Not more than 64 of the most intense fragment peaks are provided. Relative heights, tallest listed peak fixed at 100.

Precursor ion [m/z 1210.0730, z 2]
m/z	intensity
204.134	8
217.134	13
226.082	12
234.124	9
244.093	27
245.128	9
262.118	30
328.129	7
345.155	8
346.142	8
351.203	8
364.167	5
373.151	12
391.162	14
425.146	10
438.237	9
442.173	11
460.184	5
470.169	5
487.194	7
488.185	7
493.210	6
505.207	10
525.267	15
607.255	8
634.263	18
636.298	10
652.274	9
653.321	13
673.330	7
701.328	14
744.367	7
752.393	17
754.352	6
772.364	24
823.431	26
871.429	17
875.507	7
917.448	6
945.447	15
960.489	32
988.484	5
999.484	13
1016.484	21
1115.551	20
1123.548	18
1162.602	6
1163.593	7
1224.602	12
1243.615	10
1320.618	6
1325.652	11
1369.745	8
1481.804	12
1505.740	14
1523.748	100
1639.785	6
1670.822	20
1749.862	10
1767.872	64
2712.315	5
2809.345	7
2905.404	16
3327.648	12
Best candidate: ENFNFPFPTTTYHAVQSSFGK (confident, 99%)
Molecular formula: C113H155N27O33; Calculated monoisotopic mass: 2418.1281 Da; Bonds covered: 17 of 20; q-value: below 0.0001; Precursor neutral mass: 2418.131 Da; Stretches of unproven order: E1-N2, P8-T9, G20-K21
Assignments: 204.134 (y2) | 217.134 (int(FP-CO)) | 226.082 (b2-H2O) | 234.124 (int(NF-CO)) | 244.093 (b2) | 245.128 (int(FP)) | 262.118 (int(NF)) | 351.203 (y3) | 373.151 (b3-H2O) | 391.162 (b3) | 438.237 (y4) | 487.194 (b4-H2O) | 505.207 (b4) | 525.267 (y5) | 634.263 (b5-H2O) | 636.298 (y6-NH3) | 652.274 (b5) | 653.321 (y6) | 701.328 (int(PTTTYH)) | 752.393 (y7) | 823.431 (y8) | 960.489 (y9) | 1123.548 (y10) | 1224.602 (y11) | 1325.652 (y12) | 1505.740 (y14-H2O) | 1523.748 (y14) | 1670.822 (y15) | 1749.862 (y16-H2O) | 1767.872 (y16)

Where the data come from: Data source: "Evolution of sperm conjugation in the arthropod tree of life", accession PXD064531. Recorded for this sample: organism: Cuerna striata; material: spermatostyles (pooled from several males); extract: SDS-PAGE gel slice, in-gel tryptic digest; fraction: gel slice 2. Digestion protease: trypsin. Spectra were acquired on Orbitrap Fusion Lumos.